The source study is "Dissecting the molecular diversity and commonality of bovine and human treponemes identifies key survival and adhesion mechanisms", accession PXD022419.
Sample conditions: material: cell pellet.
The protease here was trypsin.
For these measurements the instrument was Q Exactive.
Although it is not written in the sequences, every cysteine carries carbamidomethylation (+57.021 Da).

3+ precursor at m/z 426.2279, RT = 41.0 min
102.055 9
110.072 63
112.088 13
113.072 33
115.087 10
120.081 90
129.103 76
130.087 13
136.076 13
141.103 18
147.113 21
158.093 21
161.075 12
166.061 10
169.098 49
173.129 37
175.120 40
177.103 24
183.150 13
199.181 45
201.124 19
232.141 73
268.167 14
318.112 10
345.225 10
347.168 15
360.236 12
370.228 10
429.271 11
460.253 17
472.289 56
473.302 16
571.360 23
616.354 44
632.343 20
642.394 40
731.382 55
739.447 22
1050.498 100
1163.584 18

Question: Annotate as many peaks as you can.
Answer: 175.12 = y1 +R, 232.14 = y2 +G, 460.25 = y4 +VE, 616.35 = y5 +R, 731.38 = y6 +D, 1050.50 = y9 +GFN(deam), 1163.58 = y10 +I, 158.09 = y1-NH3, 199.18 = a2, 102.06 = imm E, 112.09 = imm R-NH3, 120.08 = imm F

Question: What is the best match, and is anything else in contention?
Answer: LIGFN(deam)DRVEGR
Confidence: 95%

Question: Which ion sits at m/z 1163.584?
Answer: For m/z 1163.584, the assignment is y10: the last 10 residues (IGFNDRVEGR), charge 1+.

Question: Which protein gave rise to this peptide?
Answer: 5'-nucleotidase, C-terminal domain protein (Modular protein) (FUT82_02800, A0A0B7GW18, Treponema phagedenis), residues 585 to 595.

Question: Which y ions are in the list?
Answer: y1, y2, y4, y5, y6, y9 and y10.

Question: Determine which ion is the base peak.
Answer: Peak at m/z 1050.498, assigned y9: the last 9 residues (GFNDRVEGR), charge 1+.